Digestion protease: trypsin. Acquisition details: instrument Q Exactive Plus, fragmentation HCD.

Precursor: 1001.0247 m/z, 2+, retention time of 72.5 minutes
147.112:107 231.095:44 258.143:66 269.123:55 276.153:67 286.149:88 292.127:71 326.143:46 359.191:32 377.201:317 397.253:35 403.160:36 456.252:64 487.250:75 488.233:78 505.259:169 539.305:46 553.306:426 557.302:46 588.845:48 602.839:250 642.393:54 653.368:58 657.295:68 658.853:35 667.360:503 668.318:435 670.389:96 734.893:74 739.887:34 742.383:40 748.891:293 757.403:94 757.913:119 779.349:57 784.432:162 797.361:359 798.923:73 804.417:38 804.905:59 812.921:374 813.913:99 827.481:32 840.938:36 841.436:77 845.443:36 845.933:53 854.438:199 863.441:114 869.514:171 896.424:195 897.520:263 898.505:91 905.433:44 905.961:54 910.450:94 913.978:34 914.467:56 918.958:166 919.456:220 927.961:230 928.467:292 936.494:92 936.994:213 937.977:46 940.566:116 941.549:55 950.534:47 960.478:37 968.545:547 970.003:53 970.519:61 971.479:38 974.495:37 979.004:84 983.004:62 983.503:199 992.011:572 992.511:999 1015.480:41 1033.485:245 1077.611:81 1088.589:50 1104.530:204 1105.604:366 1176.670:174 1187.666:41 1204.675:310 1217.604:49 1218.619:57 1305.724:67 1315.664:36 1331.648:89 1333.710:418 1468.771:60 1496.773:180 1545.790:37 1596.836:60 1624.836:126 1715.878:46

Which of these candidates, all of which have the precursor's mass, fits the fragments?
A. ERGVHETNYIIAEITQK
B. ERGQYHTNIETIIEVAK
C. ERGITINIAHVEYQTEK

C

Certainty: near certain
Peak assignments:
precursor-NH3++ 992.51
precursor-H2O++ 992.01
b9+ 968.55
b12++ 667.36
y5+ 668.32
b10++ 553.31
b12+ 1333.71
b14++ 812.92
b10+ 1105.60
y6+ 797.36
y3+ 377.20
b11+ 1204.68
b13++ 748.89
b16++ M+1 928.47
b8+ 897.52
b11++ 602.84
y8+ 1033.49
b16++ 927.96
b16-NH3++ 919.46
y9+ 1104.53
b15-H2O++ 854.44
y7+ 896.42
b13+ 1496.77
a11+ 1176.67
a8+ 869.51
y4+ 505.26
b16-H2O++ 918.96
b7+ 784.43
b14+ 1624.84
b15++ 863.44
y1+ 147.11
b6+ 670.39
y16++ 936.49
y11+ 1331.65
b2+ 286.15
a10+ 1077.61
y4-NH3+ 488.23
y4-H2O+ 487.25
internal-YQ 292.13
y2+ 276.15
a12+ 1305.72
y2-H2O+ 258.14
b4+ 456.25
a13+ 1468.77
a14+ 1596.84
y6-H2O+ 779.35
b2-NH3+ 269.12
a6+ 642.39
b10-NH3+ 1088.59
y10+ 1217.60
b9-H2O+ 950.53
y15+ 1715.88
b3-NH3+ 326.14
b5+ 557.30
internal-TE 231.10
y8-H2O+ 1015.48
y13+ 1545.79
b12-NH3++ 658.85
b13-H2O++ 739.89
y3-H2O+ 359.19